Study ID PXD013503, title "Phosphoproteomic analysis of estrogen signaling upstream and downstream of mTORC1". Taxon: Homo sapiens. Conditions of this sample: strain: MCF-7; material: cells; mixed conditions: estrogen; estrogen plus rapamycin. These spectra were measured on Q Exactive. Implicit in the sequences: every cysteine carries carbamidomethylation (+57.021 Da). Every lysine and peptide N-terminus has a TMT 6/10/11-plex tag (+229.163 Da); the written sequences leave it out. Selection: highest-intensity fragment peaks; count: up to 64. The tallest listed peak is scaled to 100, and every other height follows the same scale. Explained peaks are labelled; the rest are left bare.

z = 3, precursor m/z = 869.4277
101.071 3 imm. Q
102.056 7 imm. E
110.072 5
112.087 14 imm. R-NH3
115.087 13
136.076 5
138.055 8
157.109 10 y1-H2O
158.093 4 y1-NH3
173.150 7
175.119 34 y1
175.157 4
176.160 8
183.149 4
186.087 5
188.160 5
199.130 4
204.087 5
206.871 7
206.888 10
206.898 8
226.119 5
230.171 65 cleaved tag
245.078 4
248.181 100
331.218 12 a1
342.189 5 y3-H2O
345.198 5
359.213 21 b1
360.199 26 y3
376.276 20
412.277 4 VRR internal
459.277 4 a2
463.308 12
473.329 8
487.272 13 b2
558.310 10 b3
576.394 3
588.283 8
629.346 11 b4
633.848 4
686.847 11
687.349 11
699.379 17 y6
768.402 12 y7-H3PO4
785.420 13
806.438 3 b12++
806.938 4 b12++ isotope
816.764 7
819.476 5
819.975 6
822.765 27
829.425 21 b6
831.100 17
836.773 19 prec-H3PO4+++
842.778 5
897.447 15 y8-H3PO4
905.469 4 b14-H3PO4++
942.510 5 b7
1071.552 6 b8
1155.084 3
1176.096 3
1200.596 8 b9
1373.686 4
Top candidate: EQAAAELEEVRRES[Phospho]PIEGQR (almost certain, 99%)
Mods: phosphorylation on S14 | Chemical formula: C102[13C]4H178N32[15N]O41P | Monoisotopic mass: 2605.2700 Da | Precursor mass error: -3.4 ppm | Intensity explained: 49% | Bond coverage: 12 of 19 | Stretches of unproven order: A5-E6, V10-R12, E13-S14, P15-E17, G18-Q19